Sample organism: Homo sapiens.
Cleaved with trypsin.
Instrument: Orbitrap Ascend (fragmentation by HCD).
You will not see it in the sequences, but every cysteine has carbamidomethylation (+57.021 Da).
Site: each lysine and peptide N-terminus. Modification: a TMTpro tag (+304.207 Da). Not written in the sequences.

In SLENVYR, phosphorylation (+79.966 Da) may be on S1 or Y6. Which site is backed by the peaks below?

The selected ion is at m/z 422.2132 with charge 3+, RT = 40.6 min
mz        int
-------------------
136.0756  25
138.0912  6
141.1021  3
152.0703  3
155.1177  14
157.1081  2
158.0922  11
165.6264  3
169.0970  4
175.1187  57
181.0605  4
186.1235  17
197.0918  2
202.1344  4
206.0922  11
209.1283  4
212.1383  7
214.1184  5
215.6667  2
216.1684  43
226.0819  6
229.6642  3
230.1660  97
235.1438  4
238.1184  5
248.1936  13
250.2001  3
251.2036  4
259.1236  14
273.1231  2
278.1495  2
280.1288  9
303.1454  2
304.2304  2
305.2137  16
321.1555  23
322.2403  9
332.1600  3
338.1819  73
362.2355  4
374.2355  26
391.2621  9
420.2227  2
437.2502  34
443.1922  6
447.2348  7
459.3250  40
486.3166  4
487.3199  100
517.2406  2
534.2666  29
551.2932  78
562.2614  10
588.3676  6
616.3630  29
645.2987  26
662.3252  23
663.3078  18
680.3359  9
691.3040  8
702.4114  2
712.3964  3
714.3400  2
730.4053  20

Looking at y2 at 338.1819, y3 at 437.2502 and y4 at 551.2932, the match is with S1, not with Y6. Site = S1; peptide = S[+79.9663]LENVYR.

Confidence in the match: 0.99
Fragment ions:
- 175.1187: y1
- 338.1819: y2
- 437.2502: y3
- 551.2932: y4
- 680.3359: y5
- 714.3400: b3
- 157.1081: y1-H2O
- 158.0922: y1-NH3
- 321.1555: y2-NH3
- 420.2227: y3-NH3
- 534.2666: y4-NH3
- 662.3252: y5-H2O
- 663.3078: y5-NH3
- 332.1600: y5-NH3++
- 487.3199: b2-H3PO4
- 616.3630: b3-H3PO4
- 730.4053: b4-H3PO4
- 186.1235: internal NV-CO
- 214.1184: internal NV
- 136.0756: imm(Y)
- 305.2137: cleaved tag